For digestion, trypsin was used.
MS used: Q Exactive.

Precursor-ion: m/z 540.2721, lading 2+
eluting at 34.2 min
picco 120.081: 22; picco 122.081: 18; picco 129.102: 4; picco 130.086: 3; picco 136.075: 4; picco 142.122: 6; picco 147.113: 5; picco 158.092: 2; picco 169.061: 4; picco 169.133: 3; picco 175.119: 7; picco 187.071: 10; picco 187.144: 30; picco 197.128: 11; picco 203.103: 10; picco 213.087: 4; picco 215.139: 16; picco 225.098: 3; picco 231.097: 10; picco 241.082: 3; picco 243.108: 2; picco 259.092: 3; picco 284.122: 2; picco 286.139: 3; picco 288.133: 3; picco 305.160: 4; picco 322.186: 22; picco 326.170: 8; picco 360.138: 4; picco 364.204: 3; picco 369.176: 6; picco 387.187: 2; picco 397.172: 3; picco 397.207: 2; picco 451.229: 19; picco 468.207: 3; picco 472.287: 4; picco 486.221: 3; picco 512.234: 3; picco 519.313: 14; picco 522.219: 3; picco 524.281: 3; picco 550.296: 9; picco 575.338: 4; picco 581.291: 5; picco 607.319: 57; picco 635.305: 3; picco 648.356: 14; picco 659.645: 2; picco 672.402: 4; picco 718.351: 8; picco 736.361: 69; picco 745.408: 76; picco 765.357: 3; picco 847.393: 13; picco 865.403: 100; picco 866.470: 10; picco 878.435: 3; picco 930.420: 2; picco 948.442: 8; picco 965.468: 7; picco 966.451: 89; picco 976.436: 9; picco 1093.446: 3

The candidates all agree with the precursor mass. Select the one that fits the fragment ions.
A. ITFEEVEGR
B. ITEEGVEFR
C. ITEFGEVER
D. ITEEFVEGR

B, ITEEGVEFR.

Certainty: high
Fragment ions:
175.119,y1
322.186,y2
451.229,y3
550.296,y4
607.319,y5
736.361,y6
865.403,y7
966.451,y8
215.139,b2
158.092,y1-NH3
305.160,y2-NH3
718.351,y6-H2O
847.393,y7-H2O
948.442,y8-H2O
197.128,b2-H2O
326.170,b3-H2O
512.234,b5-H2O
187.144,a2
169.061,int EG-H2O
187.071,int EG
203.103,int TE-CO
213.087,int TE-H2O
231.097,int TE
241.082,int EE-H2O
259.092,int EE
286.139,int EGV
360.138,int TEE
120.081,F immonium